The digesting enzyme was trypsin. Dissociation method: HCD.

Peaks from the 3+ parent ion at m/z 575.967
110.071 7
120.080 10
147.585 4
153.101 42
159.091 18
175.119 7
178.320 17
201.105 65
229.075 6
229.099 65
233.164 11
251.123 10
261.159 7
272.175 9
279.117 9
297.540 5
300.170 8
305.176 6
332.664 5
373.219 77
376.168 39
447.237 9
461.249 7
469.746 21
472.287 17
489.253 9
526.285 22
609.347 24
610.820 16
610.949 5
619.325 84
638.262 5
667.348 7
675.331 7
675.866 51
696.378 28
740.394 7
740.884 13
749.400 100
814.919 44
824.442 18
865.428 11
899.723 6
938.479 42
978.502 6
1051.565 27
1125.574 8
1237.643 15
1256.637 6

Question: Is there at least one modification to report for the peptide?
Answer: None to report.

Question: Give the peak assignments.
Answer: {"110.071": "immonium H", "120.080": "immonium F", "159.091": "immonium W", "175.119": "y1+", "201.105": "a2+", "229.099": "b2+", "233.164": "int. FL-CO", "251.123": "int. MF-CO", "261.159": "int. FL", "272.175": "int. LW-CO", "279.117": "int. MF", "300.170": "int. LW", "305.176": "y5++", "373.219": "y3+", "376.168": "b3+", "447.237": "int. FLW", "469.746": "y8++", "472.287": "y4+", "489.253": "b4+", "526.285": "y9++", "609.347": "y5+", "619.325": "y10++", "667.348": "y11-NH3++", "675.331": "b5+", "675.866": "y11++", "696.378": "y6+", "740.394": "y12-H2O++", "740.884": "y12-NH3++", "749.400": "y12++", "814.919": "y13++", "824.442": "y7+", "938.479": "y8+", "1051.565": "y9+", "1237.643": "y10+"}

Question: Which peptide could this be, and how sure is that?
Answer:
1. PMFLWLNQSHVPTR (99%)